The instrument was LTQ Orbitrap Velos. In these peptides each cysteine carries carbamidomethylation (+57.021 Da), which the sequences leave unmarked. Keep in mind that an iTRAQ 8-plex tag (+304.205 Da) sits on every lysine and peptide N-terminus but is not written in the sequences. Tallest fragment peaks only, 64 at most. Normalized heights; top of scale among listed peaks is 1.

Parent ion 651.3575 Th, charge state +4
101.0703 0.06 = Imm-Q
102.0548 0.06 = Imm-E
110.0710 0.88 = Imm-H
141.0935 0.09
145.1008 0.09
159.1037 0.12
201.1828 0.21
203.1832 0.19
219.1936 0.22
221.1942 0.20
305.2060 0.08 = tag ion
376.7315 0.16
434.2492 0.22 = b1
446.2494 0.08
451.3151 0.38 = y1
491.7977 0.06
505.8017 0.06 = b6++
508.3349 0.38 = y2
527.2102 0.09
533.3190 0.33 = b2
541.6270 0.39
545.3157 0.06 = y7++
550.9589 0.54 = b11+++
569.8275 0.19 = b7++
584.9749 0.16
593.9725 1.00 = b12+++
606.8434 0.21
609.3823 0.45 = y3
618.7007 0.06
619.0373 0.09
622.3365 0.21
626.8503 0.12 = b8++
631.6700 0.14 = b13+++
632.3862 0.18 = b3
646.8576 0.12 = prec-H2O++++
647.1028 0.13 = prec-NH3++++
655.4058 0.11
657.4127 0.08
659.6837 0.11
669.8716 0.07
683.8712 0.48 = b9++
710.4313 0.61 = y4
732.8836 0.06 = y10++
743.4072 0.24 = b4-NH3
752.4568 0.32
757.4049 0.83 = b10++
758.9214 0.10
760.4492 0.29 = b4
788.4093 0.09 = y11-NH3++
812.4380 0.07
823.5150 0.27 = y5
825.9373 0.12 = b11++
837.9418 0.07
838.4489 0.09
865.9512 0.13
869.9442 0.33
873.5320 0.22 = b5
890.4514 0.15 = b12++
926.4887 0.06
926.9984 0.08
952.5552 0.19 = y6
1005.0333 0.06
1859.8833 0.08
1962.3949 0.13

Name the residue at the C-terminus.
Lysine (K).

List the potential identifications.
EVVQLHQNNFHEITTGK
Conf.: secure, 99%
Could also be: nothing close

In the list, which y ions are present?
y1, y2, y3, y4, y5, y6, y7 and y10.

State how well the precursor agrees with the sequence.
Theory gives m/z 651.3604; the error is then -4.4 ppm.